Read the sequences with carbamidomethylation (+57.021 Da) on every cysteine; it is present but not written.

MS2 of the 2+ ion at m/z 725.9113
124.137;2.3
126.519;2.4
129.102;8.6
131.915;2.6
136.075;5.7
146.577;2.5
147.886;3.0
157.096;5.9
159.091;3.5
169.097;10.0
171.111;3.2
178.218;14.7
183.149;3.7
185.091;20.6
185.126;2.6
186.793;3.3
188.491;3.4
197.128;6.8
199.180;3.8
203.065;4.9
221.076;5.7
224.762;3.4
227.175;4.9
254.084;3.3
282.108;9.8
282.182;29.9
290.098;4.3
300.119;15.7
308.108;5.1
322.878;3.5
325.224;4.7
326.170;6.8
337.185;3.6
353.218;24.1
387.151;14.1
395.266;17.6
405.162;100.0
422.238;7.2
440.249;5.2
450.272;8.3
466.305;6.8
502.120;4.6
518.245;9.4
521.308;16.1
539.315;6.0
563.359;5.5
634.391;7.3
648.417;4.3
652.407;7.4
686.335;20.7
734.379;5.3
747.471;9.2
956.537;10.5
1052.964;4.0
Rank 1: LLPALASVPALPSDS
Certainty: very strong, 99%
Could also be: nothing close
Modifications: none
Formula: C66H111N15O21
Precursor error: +0.1 ppm
Intensity explained: 66%
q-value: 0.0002
Protein match: Aminoacylase-1 (ACY1, Q03154)
Residues: 394-408
Taxon: Homo sapiens
Ions assigned: 157.10 internal-PS-CO; 169.10 internal-PA; 185.09 internal-PS; 185.13 internal-AL; 197.13 internal-VP; 199.18 a2; 203.07 y2-H2O; 221.08 y2; 227.18 b2; 282.11 internal-PSD-H2O; 282.18 internal-LPA; 290.10 y3-H2O; 300.12 internal-PSD; 308.11 y3; 353.22 internal-PALA; 387.15 y4-H2O; 395.27 b4; 405.16 y4; 440.25 internal-PALAS; 518.25 y5; 539.32 internal-PALASV; 686.34 y7; 747.47 b8-H2O

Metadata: The sample material stems from Homo sapiens. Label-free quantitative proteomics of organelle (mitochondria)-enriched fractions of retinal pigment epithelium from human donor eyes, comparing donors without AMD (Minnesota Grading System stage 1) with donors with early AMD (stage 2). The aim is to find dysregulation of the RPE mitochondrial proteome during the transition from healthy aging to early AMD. Conditions of this sample: material: retinal pigment epithelium, organelle-enriched fraction; clinical group: early AMD (Minnesota Grading System stage 2). Peptides were produced with trypsin as the protease. Spectra were acquired on Orbitrap Fusion Lumos.